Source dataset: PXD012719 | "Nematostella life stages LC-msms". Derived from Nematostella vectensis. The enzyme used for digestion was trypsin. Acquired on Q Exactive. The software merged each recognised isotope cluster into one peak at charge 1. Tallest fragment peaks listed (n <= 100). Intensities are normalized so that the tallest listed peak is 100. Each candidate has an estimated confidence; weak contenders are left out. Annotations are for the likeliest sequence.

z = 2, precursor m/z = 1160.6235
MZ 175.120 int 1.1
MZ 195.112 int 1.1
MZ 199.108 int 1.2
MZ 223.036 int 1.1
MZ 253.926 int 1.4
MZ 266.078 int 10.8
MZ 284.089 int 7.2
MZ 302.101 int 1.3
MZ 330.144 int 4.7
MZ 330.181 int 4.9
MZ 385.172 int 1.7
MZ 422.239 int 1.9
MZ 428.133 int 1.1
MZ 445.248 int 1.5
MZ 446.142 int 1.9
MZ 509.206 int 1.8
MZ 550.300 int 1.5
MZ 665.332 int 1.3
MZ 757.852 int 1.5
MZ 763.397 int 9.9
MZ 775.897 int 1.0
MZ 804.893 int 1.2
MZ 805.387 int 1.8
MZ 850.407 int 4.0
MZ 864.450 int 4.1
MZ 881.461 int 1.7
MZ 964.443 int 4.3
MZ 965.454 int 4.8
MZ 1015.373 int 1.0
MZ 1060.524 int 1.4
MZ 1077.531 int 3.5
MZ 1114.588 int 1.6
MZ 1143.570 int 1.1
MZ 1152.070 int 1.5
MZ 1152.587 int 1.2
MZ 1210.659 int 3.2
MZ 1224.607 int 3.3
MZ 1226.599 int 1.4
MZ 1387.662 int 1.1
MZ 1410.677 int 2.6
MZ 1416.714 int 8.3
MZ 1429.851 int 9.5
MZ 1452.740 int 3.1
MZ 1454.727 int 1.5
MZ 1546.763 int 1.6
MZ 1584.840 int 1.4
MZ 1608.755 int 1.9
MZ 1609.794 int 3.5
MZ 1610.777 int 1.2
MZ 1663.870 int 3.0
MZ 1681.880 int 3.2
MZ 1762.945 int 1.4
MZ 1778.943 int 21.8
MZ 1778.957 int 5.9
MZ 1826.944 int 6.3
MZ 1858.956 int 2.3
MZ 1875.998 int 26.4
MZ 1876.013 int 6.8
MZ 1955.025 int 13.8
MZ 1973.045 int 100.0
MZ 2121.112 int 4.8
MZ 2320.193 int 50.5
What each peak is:
- 763.397: y6
- 864.450: y7
- 1114.588: y9
- 1584.840: y14
- 1681.880: y15
- 1778.943: y16
- 1875.998: y17
- 1973.045: y18
- 445.248: b4
- 1663.870: y15-H2O
- 881.461: y16-NH3++
- 1858.956: y17-NH3
- 1955.025: y18-H2O
- 330.181: b3-H2O
- 195.112: PP internal
- 199.108: TP internal
Top hit: LSFPPPPSNGLVLHTPENLYK
Estimated confidence: 90%
Mods: none
Calculated mass: 2319.2263 Da
Intensity explained: 52%
Bonds covered: 8 of 20
Measured neutral mass: 2319.232 Da
Termini: one end was not made by the enzyme